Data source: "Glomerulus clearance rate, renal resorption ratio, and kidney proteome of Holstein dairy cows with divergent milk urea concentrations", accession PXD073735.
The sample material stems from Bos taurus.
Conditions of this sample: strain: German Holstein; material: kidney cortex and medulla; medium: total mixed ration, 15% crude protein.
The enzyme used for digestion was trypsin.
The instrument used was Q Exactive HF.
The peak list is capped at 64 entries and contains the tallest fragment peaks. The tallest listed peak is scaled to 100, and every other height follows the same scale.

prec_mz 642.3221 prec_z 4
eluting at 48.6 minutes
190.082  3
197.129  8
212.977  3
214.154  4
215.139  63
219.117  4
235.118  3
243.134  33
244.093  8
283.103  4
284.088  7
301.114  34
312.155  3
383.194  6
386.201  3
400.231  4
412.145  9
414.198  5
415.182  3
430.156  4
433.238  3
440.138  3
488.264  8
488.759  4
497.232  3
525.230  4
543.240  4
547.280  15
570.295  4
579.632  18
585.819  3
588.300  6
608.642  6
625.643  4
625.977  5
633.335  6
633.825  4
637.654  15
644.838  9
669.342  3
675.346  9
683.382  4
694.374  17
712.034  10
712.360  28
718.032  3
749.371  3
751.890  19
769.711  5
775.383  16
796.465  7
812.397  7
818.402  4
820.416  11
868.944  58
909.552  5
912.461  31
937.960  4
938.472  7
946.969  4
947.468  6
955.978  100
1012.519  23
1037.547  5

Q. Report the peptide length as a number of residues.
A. Residues: 22.

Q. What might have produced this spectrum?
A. LEGDQISSPHDVLAEYQQRPQR (secure)

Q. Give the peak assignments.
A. a2 215.139; internal PH 235.118; b2 243.134; internal DQ 244.093; internal GDQ 301.114; y3 400.231; internal GDQI 414.198; b4 415.182; internal EGDQ 430.156; y7^2+ 488.264; b5-H2O 525.230; b5 543.240; y13^3+ 547.280; y14^3+ 579.632; y9^2+ 588.300; y15^3+ 608.642; internal PHDVLA 633.335; y16^3+ 637.654; y10^2+ 644.838; y17^3+ 675.346; y11^2+ 694.374; y18^3+ 718.032; y12^2+ 751.890; y20^3+ 775.383; y21^3+ 818.402; y13^2+ 820.416; y14^2+ 868.944; y15^2+ 912.461; y16-H2O^2+ 946.969; y16-NH3^2+ 947.468; y16^2+ 955.978; y17^2+ 1012.519

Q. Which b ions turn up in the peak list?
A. b2, b4 and b5.

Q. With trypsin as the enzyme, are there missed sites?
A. Missed cleavages: none.

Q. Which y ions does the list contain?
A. y3, y7, y9, y10, y11, y12, y13, y14, y15, y16, y17, y18, y20 and y21.

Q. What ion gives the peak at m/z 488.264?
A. You are looking at y7^2+ at m/z 488.264, which corresponds to the last 7 residues (YQQRPQR), charge 2+.